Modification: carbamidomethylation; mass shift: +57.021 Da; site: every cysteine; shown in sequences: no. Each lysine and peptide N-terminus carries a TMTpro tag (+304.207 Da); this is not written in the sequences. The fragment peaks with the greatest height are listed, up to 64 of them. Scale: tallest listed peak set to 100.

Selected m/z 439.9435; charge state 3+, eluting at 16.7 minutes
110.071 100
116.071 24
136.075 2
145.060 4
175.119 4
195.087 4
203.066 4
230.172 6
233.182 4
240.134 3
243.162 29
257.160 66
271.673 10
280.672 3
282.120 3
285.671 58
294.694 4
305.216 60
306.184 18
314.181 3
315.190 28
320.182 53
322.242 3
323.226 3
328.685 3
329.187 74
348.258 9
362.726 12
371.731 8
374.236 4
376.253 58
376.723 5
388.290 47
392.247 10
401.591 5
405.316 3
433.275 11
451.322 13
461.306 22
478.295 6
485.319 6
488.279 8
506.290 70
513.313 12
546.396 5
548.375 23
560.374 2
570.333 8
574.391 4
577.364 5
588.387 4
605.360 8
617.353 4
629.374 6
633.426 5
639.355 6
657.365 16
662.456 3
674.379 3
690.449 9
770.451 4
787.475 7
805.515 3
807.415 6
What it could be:
- AHGSLKP (99%)
Modified residues: only the fixed ones
Molecular formula: C47[13C]14H102N12[15N]4O15
Mass error: +1.9 ppm
Intensity explained: 61%
Backbone bonds with an ion: 6 of 6
Protein: Protein HTATIP2 (HTATIP2, Q9BUP3)
Protein positions: 236-242
Species: Homo sapiens
Order not shown by the fragments: none
Annotated peaks:
116.071  y1
548.375  y2
805.515  y5
376.253  b1
513.313  b2
257.160  b2²⁺
570.333  b3
285.671  b3²⁺
657.365  b4
329.187  b4²⁺
770.451  b5
639.355  b4-H2O
320.182  b4-H2O²⁺
376.723  b5-H2O²⁺
348.258  a1
485.319  a2
629.374  a4
145.060  int(GS)
195.087  int(HG)
282.120  int(HGS)
546.396  int(LK)
633.426  int(SLK)
690.449  int(GSLK)
110.071  immonium H
305.216  tag ion

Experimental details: The biological material was derived from Homo sapiens. Sample conditions: material: cells. Proteins were digested with trypsin. The fragmentation method was HCD.